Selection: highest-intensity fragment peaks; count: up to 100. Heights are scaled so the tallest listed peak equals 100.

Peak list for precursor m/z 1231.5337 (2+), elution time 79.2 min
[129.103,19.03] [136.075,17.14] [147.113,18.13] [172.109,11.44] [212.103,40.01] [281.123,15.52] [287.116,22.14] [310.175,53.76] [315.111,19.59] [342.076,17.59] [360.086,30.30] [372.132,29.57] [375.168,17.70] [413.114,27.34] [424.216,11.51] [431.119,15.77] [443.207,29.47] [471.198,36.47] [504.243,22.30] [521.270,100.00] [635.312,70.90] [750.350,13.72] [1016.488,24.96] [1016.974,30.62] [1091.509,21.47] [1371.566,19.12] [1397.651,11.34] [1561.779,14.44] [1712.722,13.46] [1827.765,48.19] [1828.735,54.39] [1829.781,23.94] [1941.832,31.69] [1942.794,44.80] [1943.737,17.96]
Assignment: C(pyrocam)ESAPGC(cam)GVWQRPMIDNPNYK
Probability correct: 0.70
Other possibilities: something else [0.30]
Measured neutral mass: 2461.053 Da
Marked peaks:
m/z 129.10: y1-H2O
m/z 136.08: imm Y
m/z 147.11: y1
m/z 212.10: NP internal
m/z 310.18: y2
m/z 315.11: PGC(cam) internal
m/z 342.08: b3-H2O
m/z 360.09: b3
m/z 372.13: PGC(cam)G internal
m/z 375.17: PNY internal
m/z 413.11: b4-H2O
m/z 424.22: y3
m/z 431.12: b4
m/z 504.24: y4-NH3
m/z 521.27: y4
m/z 635.31: y5
m/z 750.35: y6
m/z 1016.49: y17^2
m/z 1091.51: y9
m/z 1371.57: b12
m/z 1561.78: y12
m/z 1712.72: b15
m/z 1827.77: b16
m/z 1941.83: b17

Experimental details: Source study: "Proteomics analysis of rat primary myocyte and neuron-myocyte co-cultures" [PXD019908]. The sample was taken from Rattus norvegicus. Peptides were generated by digestion with trypsin. Acquisition instrument: Q Exactive.